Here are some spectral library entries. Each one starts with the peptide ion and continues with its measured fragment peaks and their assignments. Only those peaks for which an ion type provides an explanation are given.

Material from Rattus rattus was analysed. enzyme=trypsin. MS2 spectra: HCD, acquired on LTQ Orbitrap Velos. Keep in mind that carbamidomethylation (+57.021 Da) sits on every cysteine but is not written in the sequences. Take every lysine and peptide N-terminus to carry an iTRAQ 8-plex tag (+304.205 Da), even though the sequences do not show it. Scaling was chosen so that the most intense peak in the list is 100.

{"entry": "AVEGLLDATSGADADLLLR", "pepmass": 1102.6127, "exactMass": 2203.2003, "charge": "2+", "moz": [112.087, 158.092, 175.119, 187.071, 199.180, 201.124, 227.176, 229.119, 271.177, 286.140, 288.203, 300.155, 302.099, 305.208, 331.125, 342.200, 348.251, 376.246, 384.260, 399.222, 401.287, 413.241, 447.319, 475.315, 497.344, 514.371, 576.362, 604.357, 629.393, 661.379, 700.434, 746.465, 774.463, 887.553, 1002.578, 1202.638], "i": [3, 8, 40, 4, 8, 3, 8, 6, 12, 4, 5, 10, 6, 10, 3, 2, 11, 100, 4, 2, 5, 3, 11, 24, 2, 50, 3, 13, 2, 18, 23, 6, 9, 2, 4, 5], "ion": ["imm R-NH3", "y_1-NH3+", "y_1+", "internal EG", "internal LL-CO", "internal VE-CO", "internal LL", "internal VE", "y_2-NH3+", "internal VEG", "y_2+", "internal EGL", "internal DAD", "cleaved tag", "internal SGAD", "internal LLD", "a_1+", "b_1+", "y_3-NH3+", "internal VEGL", "y_3+", "internal EGLL", "a_2+", "b_2+", "y_4-NH3+", "y_4+", "a_3+", "b_3+", "y_5+", "b_4+", "y_6+", "a_5+", "b_5+", "b_6+", "b_7+", "y_12+"]}
Conf.: probable

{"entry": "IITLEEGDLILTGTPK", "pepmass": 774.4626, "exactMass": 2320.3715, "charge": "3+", "moz": [102.055, 274.688, 302.094, 305.210, 390.302, 418.294, 451.313, 531.379, 548.368, 614.413, 632.423, 688.423, 706.433, 727.496, 745.512, 807.480, 874.551, 1175.645], "i": [14, 15, 10, 35, 8, 100, 60, 63, 64, 30, 36, 11, 12, 12, 21, 10, 33, 47], "ion": ["imm E", "y_2++", "internal EGD", "cleaved tag", "a_1+", "b_1+", "y_1+", "b_2+", "y_2+", "b_3-H2O+", "b_3+", "y_4-H2O+", "y_4+", "b_4-H2O+", "b_4+", "y_5+", "b_5+", "b_8+"]}
Conf.: secure